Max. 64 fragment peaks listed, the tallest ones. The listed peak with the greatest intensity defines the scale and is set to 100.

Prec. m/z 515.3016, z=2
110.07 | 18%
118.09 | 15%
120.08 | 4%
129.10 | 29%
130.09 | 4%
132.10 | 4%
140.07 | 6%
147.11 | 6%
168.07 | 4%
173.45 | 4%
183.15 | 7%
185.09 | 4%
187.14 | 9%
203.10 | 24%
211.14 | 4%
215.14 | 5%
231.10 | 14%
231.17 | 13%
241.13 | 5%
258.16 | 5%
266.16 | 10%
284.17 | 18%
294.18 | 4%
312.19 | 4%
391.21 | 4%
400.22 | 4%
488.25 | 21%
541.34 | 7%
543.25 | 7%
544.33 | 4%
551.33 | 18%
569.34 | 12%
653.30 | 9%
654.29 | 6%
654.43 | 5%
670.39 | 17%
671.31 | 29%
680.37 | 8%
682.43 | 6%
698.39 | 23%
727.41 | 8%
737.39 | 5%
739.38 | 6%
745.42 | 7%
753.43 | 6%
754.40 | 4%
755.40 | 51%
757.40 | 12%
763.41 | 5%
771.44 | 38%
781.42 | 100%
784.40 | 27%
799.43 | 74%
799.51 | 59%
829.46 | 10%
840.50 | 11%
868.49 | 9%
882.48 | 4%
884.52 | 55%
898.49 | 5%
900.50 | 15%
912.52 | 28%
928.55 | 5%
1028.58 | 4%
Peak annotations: 118.09 is y1, 183.15 is internal PL-CO, 187.14 is internal LT-CO, 203.10 is a2, 211.14 is internal PL, 215.14 is internal LT, 231.10 is b2, 231.17 is y2, 258.16 is internal TR, 294.18 is internal PLT-H2O, 312.19 is internal PLT, 391.21 is b7-H2O++, 400.22 is b7++, 488.25 is b4, 670.39 is a6, 680.37 is b6-H2O, 698.39 is b6, 771.44 is a7, 781.42 is b7-H2O, 799.43 is b7, 799.51 is y7, 884.52 is a8, 912.52 is b8, 928.55 is y8
Match: TETRPLTLV
Certainty: 0.99
PTMs: none
Formula: C45H80N12O15
Theoretical neutral mass: 1028.5866 Da
Matched intensity: 57%
Bonds covered: 6 of 8
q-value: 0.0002
Protein match: Zinc finger protein 143 (ZNF143, P52747)
Position in protein: 592-600
Neutral mass: 1028.589 Da
Order not fixed by the main ion series: T3-R4, P5-L6

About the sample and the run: The origin of the sample is Homo sapiens. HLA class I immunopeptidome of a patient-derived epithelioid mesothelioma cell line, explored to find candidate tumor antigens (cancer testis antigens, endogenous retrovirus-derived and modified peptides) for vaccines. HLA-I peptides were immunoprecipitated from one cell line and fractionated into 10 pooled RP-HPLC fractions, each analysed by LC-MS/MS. Peptides analyzed as is, no protease digest. The mass spectrometer was Orbitrap Fusion.